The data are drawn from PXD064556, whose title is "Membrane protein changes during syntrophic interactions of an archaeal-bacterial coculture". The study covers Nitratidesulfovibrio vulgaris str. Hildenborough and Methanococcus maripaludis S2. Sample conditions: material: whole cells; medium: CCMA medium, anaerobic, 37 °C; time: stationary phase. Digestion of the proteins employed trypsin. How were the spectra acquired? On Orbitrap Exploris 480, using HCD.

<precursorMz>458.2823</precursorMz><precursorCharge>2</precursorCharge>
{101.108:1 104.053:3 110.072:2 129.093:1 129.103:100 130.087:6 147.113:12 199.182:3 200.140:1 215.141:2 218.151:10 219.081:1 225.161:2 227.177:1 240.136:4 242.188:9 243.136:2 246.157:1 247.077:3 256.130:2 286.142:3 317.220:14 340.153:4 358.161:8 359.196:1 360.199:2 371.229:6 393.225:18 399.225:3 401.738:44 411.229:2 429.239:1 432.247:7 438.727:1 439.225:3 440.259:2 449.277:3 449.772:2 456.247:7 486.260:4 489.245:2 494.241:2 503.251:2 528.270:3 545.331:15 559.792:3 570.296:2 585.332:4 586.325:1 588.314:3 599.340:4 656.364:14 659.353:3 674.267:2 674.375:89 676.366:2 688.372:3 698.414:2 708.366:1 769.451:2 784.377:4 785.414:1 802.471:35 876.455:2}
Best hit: IKELDVAK
Confidence: secure, 99%
Modifications: none
Formula: C41H74N10O13
Calculated monoisotopic mass: 914.5437 Da
Precursor mass error: +6.9 ppm
Backbone bonds with an ion: 7 of 7
Taxon: Nitratidesulfovibrio vulgaris
Precursor neutral mass: 914.550 Da
Order not fixed by the main ion series: none
What each peak is:
129.103 y1-H2O
674.375 y6
401.738 y7²⁺
802.471 y7
393.225 y7-NH3²⁺
545.331 y5
317.220 y3
656.364 y6-H2O
147.113 y1
218.151 y2
242.188 b2
358.161 int. ELD
432.247 y4
130.087 y1-NH3
371.229 b3
599.340 b5
340.153 int. ELD-H2O
486.260 int. KELD
286.142 int. DVA
399.225 int. LDVA
449.277 precursor-H2O²⁺
449.772 precursor-NH3²⁺
698.414 b6
769.451 b7
225.161 b2-NH3
215.141 int. EL-CO
243.136 int. EL
200.140 y2-H2O
101.108 K immonium
Probably mixed in: GSLAVEGGAR, charge 2, m/z 458.75; its peaks: y2 246.157, y4 360.199, y5 489.245, y6 588.314, y7 659.353